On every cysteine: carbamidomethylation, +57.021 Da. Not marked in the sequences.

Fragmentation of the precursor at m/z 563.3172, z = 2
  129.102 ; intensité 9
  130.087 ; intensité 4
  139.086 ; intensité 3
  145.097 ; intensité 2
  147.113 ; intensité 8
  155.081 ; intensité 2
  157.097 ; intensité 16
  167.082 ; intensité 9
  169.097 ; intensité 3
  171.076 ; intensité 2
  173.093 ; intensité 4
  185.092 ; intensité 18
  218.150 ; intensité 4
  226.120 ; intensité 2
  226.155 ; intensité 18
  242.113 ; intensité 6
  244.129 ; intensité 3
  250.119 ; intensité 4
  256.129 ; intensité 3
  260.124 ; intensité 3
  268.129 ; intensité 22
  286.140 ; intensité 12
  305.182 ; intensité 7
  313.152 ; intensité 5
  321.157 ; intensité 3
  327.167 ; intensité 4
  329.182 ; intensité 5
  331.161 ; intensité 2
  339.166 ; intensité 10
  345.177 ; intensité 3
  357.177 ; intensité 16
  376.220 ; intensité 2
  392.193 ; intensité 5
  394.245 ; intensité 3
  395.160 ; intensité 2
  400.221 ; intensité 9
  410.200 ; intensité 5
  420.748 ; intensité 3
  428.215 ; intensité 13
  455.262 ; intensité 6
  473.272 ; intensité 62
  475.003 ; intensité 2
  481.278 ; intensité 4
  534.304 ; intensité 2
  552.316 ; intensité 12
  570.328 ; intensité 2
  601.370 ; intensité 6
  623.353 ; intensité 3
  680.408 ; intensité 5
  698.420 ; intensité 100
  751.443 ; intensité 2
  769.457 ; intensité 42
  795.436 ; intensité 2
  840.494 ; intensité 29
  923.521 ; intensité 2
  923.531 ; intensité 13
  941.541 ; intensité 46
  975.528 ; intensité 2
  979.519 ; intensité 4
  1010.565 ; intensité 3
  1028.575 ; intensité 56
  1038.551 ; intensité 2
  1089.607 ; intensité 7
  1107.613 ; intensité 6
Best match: PSTAAPKPASAK
Conf.: 99%
Mods: none
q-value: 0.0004
Species: Trichoplusia ni
Neutral mass: 1124.620 Da
Peptide ends: one end was not made by the enzyme
Stretches of unproven order: none
Assignments:
- y1, 147.11
- y2, 218.15
- y3, 305.18
- y4, 376.22
- y5, 473.27
- y6, 601.37
- y7, 698.42
- y8, 769.46
- y9, 840.49
- y9++, 420.75
- y10, 941.54
- y11, 1028.58
- b2, 185.09
- b3, 286.14
- b4, 357.18
- b5, 428.22
- b11, 979.52
- y1-H2O, 129.10
- y1-NH3, 130.09
- y5-H2O, 455.26
- y7-H2O, 680.41
- y8-H2O, 751.44
- y10-H2O, 923.53
- y11-H2O, 1010.57
- b2-H2O, 167.08
- b3-H2O, 268.13
- b4-H2O, 339.17
- b5-H2O, 410.20
- a2, 157.10
- a4, 329.18
- a5, 400.22
- internal TA-CO, 145.10
- internal TA-H2O, 155.08
- internal AP, 169.10
- internal TA, 173.09
- internal TAA-H2O, 226.12
- internal PK, 226.16
- internal STA-H2O, 242.11
- internal TAA, 244.13
- internal PAS, 256.13
- internal STA, 260.12
- internal PASA, 327.17
- internal STAA, 331.16
- internal APKP, 394.25
- internal PKPAS, 481.28
- internal PKPASA, 552.32

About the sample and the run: The study covers Spodoptera frugiperda and Trichoplusia ni. Proteolytic enzyme: trypsin. The software merged each recognised isotope cluster into one peak at charge 1.